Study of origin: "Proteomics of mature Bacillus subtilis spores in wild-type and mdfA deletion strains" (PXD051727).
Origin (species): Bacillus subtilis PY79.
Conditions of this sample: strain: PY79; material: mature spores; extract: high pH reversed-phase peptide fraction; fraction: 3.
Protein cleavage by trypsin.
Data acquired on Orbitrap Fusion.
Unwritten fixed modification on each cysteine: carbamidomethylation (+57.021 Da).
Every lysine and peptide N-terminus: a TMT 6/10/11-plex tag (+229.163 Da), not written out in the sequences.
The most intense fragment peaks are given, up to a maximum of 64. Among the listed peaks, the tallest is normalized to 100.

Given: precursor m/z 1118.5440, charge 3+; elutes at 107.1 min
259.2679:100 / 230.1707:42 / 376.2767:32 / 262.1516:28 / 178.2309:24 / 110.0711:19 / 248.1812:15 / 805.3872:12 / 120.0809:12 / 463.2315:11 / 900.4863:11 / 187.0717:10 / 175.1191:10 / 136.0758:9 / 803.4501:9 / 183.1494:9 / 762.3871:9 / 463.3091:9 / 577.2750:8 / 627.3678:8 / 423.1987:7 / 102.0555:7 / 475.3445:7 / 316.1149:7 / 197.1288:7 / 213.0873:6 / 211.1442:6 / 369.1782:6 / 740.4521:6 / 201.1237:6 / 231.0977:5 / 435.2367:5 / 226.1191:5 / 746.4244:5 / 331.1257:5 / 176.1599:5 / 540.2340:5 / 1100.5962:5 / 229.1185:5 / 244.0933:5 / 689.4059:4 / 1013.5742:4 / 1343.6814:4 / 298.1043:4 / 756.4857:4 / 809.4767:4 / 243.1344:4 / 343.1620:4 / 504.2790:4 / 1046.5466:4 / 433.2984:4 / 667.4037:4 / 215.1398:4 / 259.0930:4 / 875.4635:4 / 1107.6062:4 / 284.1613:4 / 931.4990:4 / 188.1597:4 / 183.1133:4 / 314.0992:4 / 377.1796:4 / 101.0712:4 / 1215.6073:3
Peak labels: 101.0712: immonium Q; 102.0555: immonium E; 120.0809: immonium F; 136.0758: immonium Y; 230.1707: cleaved tag; 376.2767: y1; 475.3445: y2; 627.3678: b5; 740.4521: b6; 900.4863: b7; 1013.5742: b8; 1100.5962: b9; 1343.6814: b11
Ranked matches:
#1 AGPATICISQDVEGEAYDFDESFFVK, 0.90
Mods: only the fixed ones; Theoretical neutral mass: 3352.6215 Da; Intensity explained: 25%; Cleavages seen: 8 of 25; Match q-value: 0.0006; Protein match: 3D-(3,5/4)-trihydroxycyclohexane-1,2-dione hydrolase (iolD, P42415); Species: Bacillus subtilis; Observed mass: 3352.610 Da